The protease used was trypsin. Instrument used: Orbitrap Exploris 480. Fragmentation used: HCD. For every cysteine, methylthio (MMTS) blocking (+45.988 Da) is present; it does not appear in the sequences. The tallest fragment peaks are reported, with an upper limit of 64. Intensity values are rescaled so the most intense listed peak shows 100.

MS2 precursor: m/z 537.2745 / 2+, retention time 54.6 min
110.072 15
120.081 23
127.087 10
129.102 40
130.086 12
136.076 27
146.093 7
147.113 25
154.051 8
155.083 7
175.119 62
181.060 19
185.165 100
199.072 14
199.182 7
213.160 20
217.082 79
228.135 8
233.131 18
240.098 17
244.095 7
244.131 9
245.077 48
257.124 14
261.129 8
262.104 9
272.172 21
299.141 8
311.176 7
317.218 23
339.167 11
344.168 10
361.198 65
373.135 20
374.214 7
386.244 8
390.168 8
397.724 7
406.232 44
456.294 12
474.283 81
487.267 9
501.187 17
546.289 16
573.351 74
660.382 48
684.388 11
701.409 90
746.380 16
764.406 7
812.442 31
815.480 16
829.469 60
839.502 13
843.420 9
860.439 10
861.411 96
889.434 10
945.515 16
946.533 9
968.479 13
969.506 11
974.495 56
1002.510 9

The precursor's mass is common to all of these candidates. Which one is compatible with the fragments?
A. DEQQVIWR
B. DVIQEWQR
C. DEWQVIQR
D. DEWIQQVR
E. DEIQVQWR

A

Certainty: 0.99
Assigned peaks:
y1	175.119
int. VI-28	185.165
int. VI	213.160
a2	217.082
int. QV	228.135
b2	245.077
int. QQ	257.124
y2-17	344.168
y2	361.198
b3	373.135
y3	474.283
y4	573.351
y5-17	684.388
y5	701.409
y6-17	812.442
y6	829.469